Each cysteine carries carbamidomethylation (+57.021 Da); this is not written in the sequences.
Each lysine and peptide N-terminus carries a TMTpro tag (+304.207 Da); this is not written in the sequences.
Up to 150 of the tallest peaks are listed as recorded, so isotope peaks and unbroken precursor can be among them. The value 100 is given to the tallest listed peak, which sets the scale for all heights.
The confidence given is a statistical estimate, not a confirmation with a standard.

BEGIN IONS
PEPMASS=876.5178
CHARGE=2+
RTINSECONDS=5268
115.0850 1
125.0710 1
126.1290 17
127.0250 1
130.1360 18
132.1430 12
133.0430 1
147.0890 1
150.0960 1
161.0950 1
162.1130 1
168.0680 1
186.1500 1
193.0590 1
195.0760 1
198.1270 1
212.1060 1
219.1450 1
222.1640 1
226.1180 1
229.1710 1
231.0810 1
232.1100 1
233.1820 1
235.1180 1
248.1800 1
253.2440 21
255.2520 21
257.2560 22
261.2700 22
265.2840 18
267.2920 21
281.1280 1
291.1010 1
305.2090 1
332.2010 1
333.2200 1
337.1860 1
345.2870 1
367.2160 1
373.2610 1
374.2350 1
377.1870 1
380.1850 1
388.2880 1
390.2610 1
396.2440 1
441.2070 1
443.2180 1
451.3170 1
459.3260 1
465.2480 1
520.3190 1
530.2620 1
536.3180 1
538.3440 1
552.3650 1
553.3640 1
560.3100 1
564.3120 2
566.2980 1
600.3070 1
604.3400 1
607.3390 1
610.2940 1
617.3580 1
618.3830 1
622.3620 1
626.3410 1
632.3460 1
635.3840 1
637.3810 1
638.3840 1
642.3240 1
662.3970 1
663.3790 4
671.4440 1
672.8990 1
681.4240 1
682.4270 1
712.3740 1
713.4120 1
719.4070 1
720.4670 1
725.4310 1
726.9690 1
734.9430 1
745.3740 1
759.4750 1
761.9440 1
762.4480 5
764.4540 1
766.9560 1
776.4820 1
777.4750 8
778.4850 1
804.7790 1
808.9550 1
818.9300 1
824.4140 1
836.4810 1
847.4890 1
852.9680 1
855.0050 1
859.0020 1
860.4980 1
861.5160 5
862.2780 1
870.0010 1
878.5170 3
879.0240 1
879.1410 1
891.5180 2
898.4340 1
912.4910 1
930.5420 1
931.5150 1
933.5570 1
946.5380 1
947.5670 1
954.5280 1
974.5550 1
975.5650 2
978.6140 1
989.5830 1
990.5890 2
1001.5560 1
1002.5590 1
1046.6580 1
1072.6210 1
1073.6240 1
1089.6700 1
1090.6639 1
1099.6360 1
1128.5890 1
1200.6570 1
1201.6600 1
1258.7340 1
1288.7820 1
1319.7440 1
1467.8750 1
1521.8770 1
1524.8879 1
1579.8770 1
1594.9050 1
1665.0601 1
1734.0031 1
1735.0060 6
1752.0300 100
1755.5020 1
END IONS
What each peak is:
126.1290 reporter ion
130.1360 reporter ion
132.1430 reporter ion
133.0430 immonium C(cam)
451.3170 y1+
465.2480 b1+
536.3180 a2+
552.3650 y2+
553.3640 y2+ iso1
564.3120 b2+
635.3840 a3+
663.3790 b3+
762.4480 b4+
777.4750 y4+
778.4850 y4+ iso1
861.5160 b5+
891.5180 y5+
947.5670 a6+
975.5650 b6+
990.5890 y6+
1072.6210 b7+
1073.6240 b7+ iso1
1752.0300 precursor+
Shortlist:
1. CVVVVNPQTK (90%)
Theoretical neutral mass: 1751.0261 Da
Error: -2.9 ppm
Intensity explained: 53%
Protein: Heterogeneous nuclear ribonucleoprotein A0 (A0A8C2LJU2)
Observed mass: 1751.021 Da
Specificity: one end was not made by the enzyme
Order not shown by the fragments: none

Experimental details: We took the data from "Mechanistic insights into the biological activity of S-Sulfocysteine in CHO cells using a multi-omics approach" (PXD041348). The sample comes from Cricetulus griseus. Conditions of this sample: run type: fraction series; strain: CHO-K1 GS; material: cells; extract: tryptic peptides, high pH reversed-phase fraction; fraction: fraction 4. Cleaved with trypsin. What were the spectra measured on? timsTOF Pro.